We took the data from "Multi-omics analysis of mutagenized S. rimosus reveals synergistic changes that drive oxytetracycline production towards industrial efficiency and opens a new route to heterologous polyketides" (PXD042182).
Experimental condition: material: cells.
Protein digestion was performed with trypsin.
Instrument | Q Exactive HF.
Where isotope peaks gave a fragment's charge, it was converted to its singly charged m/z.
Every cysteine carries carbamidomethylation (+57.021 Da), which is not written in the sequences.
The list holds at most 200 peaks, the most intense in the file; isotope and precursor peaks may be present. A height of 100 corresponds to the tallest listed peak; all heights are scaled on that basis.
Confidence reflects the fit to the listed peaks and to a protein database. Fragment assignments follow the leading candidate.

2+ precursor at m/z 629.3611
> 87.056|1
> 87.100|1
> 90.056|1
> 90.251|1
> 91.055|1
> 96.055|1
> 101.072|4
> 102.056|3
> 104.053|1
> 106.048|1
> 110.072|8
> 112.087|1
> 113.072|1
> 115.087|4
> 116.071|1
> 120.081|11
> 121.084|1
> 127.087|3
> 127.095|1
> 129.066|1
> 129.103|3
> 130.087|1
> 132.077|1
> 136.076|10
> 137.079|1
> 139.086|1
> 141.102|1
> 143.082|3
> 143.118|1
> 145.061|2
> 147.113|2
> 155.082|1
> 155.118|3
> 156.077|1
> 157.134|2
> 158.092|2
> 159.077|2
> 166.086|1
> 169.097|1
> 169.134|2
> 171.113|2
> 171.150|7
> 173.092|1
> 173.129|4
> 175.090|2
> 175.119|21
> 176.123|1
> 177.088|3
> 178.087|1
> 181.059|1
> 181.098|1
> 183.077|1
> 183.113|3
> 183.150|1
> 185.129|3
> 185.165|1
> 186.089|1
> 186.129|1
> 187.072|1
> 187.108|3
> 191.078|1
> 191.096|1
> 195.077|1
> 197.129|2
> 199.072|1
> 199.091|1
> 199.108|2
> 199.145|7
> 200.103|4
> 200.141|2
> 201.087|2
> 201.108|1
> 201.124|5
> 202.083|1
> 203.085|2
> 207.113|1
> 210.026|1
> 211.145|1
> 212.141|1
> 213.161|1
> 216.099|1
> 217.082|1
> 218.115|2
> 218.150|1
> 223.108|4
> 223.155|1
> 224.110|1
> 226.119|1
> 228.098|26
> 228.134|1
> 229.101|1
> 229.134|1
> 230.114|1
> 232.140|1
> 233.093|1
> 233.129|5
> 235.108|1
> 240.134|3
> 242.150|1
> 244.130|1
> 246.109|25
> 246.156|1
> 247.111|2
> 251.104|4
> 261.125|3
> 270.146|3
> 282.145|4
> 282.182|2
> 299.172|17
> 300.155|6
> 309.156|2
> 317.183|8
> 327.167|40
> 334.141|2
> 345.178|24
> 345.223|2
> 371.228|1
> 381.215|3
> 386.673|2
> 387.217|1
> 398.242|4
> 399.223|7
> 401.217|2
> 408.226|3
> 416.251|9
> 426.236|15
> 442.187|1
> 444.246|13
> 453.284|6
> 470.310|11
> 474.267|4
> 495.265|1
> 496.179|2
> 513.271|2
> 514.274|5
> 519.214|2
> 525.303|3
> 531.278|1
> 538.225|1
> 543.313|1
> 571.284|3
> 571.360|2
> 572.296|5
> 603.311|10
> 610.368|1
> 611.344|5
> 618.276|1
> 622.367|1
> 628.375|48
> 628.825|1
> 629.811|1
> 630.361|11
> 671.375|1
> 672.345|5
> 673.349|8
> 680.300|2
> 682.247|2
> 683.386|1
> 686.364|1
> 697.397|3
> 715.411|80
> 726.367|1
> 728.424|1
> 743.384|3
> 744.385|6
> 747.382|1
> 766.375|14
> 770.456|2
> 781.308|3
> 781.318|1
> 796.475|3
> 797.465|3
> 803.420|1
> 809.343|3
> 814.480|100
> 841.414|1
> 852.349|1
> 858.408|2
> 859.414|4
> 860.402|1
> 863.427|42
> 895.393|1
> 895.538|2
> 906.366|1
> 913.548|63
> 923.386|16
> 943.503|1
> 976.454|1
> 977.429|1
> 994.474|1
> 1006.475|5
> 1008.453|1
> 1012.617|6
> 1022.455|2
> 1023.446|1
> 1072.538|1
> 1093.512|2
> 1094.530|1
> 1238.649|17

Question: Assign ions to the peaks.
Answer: 814.480 [y8] | 715.411 [y7] | 913.548 [y9] | 327.167 [b4-H2O] | 228.098 [b3-H2O] | 246.109 [b3] | 345.178 [b4] | 175.119 [y1] | 426.236 [b5-H2O] | 444.246 [b5] | 470.310 [y4] | 416.251 [a5] | 317.183 [a4] | 199.145 [internal-VV] | 171.150 [internal-VV-CO] | 453.284 [y4-NH3] | 1012.617 [y10] | 201.124 [internal-TV] | 173.129 [internal-TV-CO] | 187.108 [internal-VS] | 697.397 [y7-H2O] | 796.475 [y8-H2O] | 525.303 [b6-H2O] | 183.113 [internal-TV-H2O] | 895.538 [y9-H2O] | 218.115 [a3] | 159.077 [internal-GT] | 158.092 [y1-NH3] | 571.360 [y5] | 145.061 [b2] | 197.129 [internal-PV] | 171.113 [internal-TP-CO] | 247.111 [b3 M+1] | 199.108 [internal-TP] | 169.134 [internal-PV-CO] | 229.101 [b3-H2O M+1] | 112.087 [imm(R-NH3)] | 244.130 [internal-VSG] | 226.119 [internal-VSG-H2O] | 610.368 [y6-H2O] | 169.097 [internal-VS-H2O] | 176.123 [y1 M+1] | 543.313 [b6] | 181.098 [internal-TP-H2O]

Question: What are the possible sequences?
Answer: SGTVVVSGTPVVR
Confidence: 99%

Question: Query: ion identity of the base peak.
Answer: The peak at m/z 814.480 belongs to y8, i.e. the last 8 residues (VSGTPVVR), charge 1+.

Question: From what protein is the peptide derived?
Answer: fumarylacetoacetase (SRIMR7_22005, A0ABY3Z4S6), residues 158 to 170.

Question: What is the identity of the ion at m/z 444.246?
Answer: Assignment for m/z 444.246: b5, i.e. the first 5 residues (SGTVV), charge 1+.